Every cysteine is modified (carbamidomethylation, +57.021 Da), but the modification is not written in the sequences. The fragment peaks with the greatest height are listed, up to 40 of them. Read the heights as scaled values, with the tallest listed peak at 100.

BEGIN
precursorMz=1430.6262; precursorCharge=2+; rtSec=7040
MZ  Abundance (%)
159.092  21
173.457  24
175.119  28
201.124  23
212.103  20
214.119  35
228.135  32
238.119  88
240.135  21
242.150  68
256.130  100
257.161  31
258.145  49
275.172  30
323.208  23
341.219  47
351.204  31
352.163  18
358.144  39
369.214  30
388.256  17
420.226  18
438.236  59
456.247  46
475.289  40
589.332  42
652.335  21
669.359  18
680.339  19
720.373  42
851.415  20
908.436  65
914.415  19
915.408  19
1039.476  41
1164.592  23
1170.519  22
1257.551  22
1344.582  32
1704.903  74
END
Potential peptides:
- VNPGTLSPMEMNNMSSMMGMMNSIQK [99%]
Modified residues: none
Chemical formula: C114H194N32O39S7
Mass error: +5.3 ppm
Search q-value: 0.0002
From protein: Uncharacterized protein (HMPREF0397_1246, D5RDG1)
Species: Fusobacterium nucleatum
Assigned peaks:
m/z 214.119: b2
m/z 238.119: int PGT-H2O
m/z 256.130: int PGT
m/z 257.161: y2-H2O
m/z 258.145: y2-NH3
m/z 275.172: y2
m/z 358.144: int PME
m/z 369.214: int PGTL
m/z 388.256: y3
m/z 456.247: int PGTLS
m/z 475.289: y4
m/z 589.332: y5
m/z 652.335: b7-NH3
m/z 669.359: b7
m/z 720.373: y6
m/z 851.415: y7
m/z 908.436: y8
m/z 1039.476: y9
m/z 1170.519: y10
m/z 1257.551: y11
m/z 1344.582: y12

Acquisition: The biological material was derived from Fusobacterium nucleatum subsp. nucleatum ATCC 23726. Sample details: strain: ATCC 23726; material: cells; genome: NZ_CP028109.1. The peptides come from proteins digested with trypsin. Mass spectrometer Orbitrap Fusion, fragmentation HCD.